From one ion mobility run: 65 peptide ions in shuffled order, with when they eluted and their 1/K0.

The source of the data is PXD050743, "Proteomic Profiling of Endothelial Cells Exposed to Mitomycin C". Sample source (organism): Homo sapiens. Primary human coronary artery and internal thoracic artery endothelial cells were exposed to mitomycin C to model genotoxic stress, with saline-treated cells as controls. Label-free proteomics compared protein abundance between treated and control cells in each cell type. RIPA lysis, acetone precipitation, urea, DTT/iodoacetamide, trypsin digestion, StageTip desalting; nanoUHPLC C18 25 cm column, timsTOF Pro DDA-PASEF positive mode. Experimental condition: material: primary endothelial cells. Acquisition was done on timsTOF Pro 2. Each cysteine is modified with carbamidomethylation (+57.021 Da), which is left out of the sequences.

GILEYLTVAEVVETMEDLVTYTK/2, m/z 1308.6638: 64.4 min, 1/K0 1.341
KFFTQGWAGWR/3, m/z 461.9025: 37.8 min, 1/K0 0.733
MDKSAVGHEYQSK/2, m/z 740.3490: 7.0 min, 1/K0 0.979
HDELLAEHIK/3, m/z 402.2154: 14.9 min, 1/K0 0.723
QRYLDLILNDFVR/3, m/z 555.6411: 57.1 min, 1/K0 0.796
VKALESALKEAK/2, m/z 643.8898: 13.8 min, 1/K0 0.964
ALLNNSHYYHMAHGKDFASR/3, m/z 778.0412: 16.6 min, 1/K0 0.976
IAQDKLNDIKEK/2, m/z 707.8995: 10.0 min, 1/K0 0.993
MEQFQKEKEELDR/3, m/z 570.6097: 12.7 min, 1/K0 0.817
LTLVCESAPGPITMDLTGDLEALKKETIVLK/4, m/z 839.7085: 60.8 min, 1/K0 1.061
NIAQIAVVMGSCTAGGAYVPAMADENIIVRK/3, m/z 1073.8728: 55.7 min, 1/K0 1.259
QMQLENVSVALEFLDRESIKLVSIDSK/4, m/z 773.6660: 61.9 min, 1/K0 0.977
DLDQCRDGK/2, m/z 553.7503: 5.9 min, 1/K0 0.835
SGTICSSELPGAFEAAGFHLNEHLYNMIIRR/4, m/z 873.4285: 56.9 min, 1/K0 1.036
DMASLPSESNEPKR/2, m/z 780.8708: 14.4 min, 1/K0 1.002
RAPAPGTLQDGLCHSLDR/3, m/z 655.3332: 22.2 min, 1/K0 0.952
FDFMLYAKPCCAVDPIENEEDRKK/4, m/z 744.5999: 43.5 min, 1/K0 0.896
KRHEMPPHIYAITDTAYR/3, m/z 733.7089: 19.5 min, 1/K0 0.891
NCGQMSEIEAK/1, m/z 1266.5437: 11.9 min, 1/K0 1.528
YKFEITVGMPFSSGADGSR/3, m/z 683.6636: 49.2 min, 1/K0 0.878
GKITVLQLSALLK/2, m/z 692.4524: 52.5 min, 1/K0 0.985
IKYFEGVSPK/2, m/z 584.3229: 19.6 min, 1/K0 0.893
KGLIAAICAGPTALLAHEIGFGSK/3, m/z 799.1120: 56.8 min, 1/K0 1.073
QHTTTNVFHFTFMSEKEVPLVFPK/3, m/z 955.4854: 53.3 min, 1/K0 1.151
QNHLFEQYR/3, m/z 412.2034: 15.2 min, 1/K0 0.698
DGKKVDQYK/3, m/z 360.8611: 5.1 min, 1/K0 0.689
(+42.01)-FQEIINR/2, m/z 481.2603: 25.1 min, 1/K0 0.815
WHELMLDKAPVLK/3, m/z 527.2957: 34.1 min, 1/K0 0.869
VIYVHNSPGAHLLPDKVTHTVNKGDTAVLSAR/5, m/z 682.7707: 28.3 min, 1/K0 0.957
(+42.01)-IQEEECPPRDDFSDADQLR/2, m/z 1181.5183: 23.0 min, 1/K0 1.234
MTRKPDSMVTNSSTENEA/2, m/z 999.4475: 10.3 min, 1/K0 1.099
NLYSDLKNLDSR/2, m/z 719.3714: 31.5 min, 1/K0 1.010
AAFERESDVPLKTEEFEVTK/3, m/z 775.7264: 29.8 min, 1/K0 0.956
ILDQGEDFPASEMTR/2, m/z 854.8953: 32.1 min, 1/K0 1.035
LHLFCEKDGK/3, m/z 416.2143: 14.4 min, 1/K0 0.722
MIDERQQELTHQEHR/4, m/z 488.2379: 8.8 min, 1/K0 0.734
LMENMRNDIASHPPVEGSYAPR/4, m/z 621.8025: 26.7 min, 1/K0 0.903
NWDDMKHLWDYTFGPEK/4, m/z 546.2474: 52.8 min, 1/K0 0.819
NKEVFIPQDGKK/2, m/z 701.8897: 10.7 min, 1/K0 0.962
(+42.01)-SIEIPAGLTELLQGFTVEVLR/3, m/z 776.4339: 64.6 min, 1/K0 1.011
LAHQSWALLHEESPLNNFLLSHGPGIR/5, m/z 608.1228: 52.4 min, 1/K0 0.894
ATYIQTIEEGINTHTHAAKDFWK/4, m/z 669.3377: 46.8 min, 1/K0 0.908
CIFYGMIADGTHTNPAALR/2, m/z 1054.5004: 43.6 min, 1/K0 1.206
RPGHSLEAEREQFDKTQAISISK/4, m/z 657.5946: 18.7 min, 1/K0 0.870
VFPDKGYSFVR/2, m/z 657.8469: 26.2 min, 1/K0 0.965
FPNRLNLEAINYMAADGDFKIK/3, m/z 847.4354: 52.0 min, 1/K0 1.083
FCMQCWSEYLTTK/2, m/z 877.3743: 50.5 min, 1/K0 1.068
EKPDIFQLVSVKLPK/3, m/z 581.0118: 51.0 min, 1/K0 0.860
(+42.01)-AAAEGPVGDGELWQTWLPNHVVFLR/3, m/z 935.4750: 62.3 min, 1/K0 1.049
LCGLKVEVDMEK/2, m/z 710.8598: 27.8 min, 1/K0 0.998
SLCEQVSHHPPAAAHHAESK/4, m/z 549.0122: 7.5 min, 1/K0 0.846
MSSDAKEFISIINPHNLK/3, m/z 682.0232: 43.7 min, 1/K0 0.952
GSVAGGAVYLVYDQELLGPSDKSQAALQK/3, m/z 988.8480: 49.4 min, 1/K0 1.087
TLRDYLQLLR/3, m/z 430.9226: 46.9 min, 1/K0 0.743
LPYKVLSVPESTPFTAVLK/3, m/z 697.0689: 54.4 min, 1/K0 0.857
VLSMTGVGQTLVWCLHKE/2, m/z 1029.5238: 52.2 min, 1/K0 1.271
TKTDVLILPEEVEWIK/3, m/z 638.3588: 54.7 min, 1/K0 0.841
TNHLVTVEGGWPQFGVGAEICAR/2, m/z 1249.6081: 49.5 min, 1/K0 1.267
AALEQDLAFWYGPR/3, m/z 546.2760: 53.6 min, 1/K0 0.803
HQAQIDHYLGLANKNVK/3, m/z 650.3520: 20.1 min, 1/K0 0.908
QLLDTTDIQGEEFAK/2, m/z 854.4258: 36.1 min, 1/K0 1.069
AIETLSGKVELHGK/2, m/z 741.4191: 17.7 min, 1/K0 1.073
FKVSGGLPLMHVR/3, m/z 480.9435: 33.5 min, 1/K0 0.816
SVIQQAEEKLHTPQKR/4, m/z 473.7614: 19.8 min, 1/K0 0.714
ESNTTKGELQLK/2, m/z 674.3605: 11.1 min, 1/K0 0.977